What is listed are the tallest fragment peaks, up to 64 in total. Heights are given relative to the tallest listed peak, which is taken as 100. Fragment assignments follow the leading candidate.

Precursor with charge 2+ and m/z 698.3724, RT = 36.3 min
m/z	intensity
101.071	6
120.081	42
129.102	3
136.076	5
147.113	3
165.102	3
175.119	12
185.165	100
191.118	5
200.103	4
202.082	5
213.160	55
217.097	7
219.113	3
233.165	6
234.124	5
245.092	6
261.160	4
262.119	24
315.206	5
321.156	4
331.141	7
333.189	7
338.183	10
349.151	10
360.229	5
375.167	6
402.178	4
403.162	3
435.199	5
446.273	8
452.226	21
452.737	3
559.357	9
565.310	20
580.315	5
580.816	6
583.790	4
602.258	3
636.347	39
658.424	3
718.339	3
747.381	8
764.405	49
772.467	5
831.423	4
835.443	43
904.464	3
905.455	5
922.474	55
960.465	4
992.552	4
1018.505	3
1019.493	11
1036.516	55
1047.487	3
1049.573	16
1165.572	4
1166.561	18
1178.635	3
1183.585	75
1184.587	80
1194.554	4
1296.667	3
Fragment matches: 175.119: y1, 338.183: y2, 452.226: y3, 565.310: y4, 636.347: y5, 764.405: y6, 835.443: y7, 922.474: y8, 1036.516: y9, 1183.585: y10, 1296.667: y11, 213.160: b2, 360.229: b3, 321.156: y2-NH3, 435.199: y3-NH3, 747.381: y6-NH3, 904.464: y8-H2O, 905.455: y8-NH3, 452.737: y8-H2O²⁺, 1018.505: y9-H2O, 1019.493: y9-NH3, 1165.572: y10-H2O, 1166.561: y10-NH3, 185.165: a2, 200.103: int AQ, 202.082: int NS, 233.165: int IF-CO, 234.124: int FN-CO, 261.160: int IF, 262.119: int FN, 331.141: int FNS-H2O, 349.151: int FNS, 101.071: imm Q, 120.081: imm F, 136.076: imm Y, 1184.587: y10 isotope
First choice: VIFNSAQALNYR (0.99)
Mods: none
Calculated mass: 1394.7306 Da
Mass error: -0.3 ppm
Intensity explained: 85%
Bond coverage: 11 of 11
Measured neutral mass: 1394.730 Da
Residues whose order the peaks leave open: none
Probably co-isolated: FAQGGYNVIITGR (2+), giving 219.113: b2, 333.189: y3, 446.273: y4, 559.357: y5, 658.424: y6, 772.467: y7, 992.552: y9, 1049.573: y10

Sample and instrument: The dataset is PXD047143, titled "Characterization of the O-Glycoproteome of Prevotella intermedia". Sample: Prevotella intermedia ATCC 25611 = DSM 20706. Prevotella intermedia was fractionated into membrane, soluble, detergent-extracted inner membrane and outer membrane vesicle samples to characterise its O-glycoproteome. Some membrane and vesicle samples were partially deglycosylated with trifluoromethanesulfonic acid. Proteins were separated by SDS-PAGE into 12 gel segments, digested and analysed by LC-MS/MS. Proteins were digested with trypsin. Recorded on Orbitrap Fusion Lumos.